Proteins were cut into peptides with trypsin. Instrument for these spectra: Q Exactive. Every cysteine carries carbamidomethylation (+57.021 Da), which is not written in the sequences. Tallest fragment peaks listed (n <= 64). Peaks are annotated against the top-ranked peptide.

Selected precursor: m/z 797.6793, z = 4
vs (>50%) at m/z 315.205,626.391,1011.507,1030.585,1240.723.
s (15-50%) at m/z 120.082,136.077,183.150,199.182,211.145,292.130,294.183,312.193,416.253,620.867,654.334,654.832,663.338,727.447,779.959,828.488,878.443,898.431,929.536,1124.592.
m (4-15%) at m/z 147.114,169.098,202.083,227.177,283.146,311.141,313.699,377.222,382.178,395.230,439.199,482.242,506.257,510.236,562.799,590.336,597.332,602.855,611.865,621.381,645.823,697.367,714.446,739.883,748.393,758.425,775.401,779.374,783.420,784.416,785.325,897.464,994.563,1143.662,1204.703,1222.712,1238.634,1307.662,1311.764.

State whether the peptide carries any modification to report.
No reportable modification.

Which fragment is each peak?
147.114 y1
315.205 y3
416.253 y4
626.391 y6
313.699 y6++
828.488 y8
929.536 y9
1030.585 y10
1143.662 y11
1240.723 y12
620.867 y12++
1311.764 y13
227.177 b2
783.420 b8
897.464 b10
1011.507 b11
506.257 b11++
1124.592 b12
562.799 b12++
1238.634 b13
663.338 b14++
748.393 b16++
1222.712 y12-H2O
611.865 y12-H2O++
1307.662 b14-H2O
654.334 b14-H2O++
739.883 b16-NH3++
775.401 b17-NH3++
199.182 a2
169.098 internal-AP
183.150 internal-PL-CO
202.083 internal-NS
211.145 internal-PL
283.146 internal-YF-CO
292.130 internal-GAY
294.183 internal-PLT-H2O
311.141 internal-YF
312.193 internal-PLT
382.178 internal-AYF
439.199 internal-GAYF
120.082 imm(F)
136.077 imm(Y)
654.832 b14-H2O++ isotope

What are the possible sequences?
IIGFHGSAGGNLNSLGAYFAPLTTTTPLTPAK
Confidence: very high, 99%

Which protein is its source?
PYK10-binding protein 1 (PBP1, O04314), residues 122 to 153; it is shared, with other genes numbering 3.

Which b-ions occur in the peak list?
b2, b8, b10, b11, b12, b13, b14 and b16.

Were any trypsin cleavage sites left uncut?
No missed cleavages.

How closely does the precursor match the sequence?
A theoretical m/z of 797.6751 puts the error at +5.2 ppm.